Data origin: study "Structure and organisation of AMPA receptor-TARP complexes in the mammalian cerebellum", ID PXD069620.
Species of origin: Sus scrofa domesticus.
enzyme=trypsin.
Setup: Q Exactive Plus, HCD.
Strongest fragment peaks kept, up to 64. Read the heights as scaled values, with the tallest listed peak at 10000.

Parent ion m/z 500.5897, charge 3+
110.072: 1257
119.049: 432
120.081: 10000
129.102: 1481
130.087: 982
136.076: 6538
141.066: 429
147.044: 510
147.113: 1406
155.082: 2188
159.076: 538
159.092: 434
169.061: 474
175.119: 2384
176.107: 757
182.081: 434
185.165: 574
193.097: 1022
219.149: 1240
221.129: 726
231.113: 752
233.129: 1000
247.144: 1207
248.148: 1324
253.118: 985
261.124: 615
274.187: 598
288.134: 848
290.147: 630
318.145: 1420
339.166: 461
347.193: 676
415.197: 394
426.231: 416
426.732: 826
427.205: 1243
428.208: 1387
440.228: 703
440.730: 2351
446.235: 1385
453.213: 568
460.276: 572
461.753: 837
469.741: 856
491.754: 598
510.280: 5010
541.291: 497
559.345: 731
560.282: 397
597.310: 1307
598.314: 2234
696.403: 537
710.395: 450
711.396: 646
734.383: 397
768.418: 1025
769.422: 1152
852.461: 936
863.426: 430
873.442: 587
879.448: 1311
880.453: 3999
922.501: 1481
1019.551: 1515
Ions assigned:
- y_1, 147.113
- y_3, 347.193
- y_4, 460.276
- y_5, 559.345
- y_6, 696.403
- y_8, 922.501
- y_8++, 461.753
- y_9, 1019.551
- y_9++, 510.280
- y_12+++, 446.235
- b_2, 261.124
- b_3, 318.145
- y_1-H2O, 129.102
- y_1-NH3, 130.087
- a_2, 233.129
- a_3, 290.147
- PGYP internal, 415.197
- PPEHV internal, 560.282
- imm(H), 110.072
- imm(Y), 136.076
Rank 1: YPGYPPEHVIAEK (prob. 99%)
Modified residues: none
Calculated mass: 1498.7456 Da
Precursor error: +1.1 ppm
Explained intensity: 36%
Bond coverage: 10 of 12
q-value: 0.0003
Taxon: Sus scrofa
Observed mass: 1498.747 Da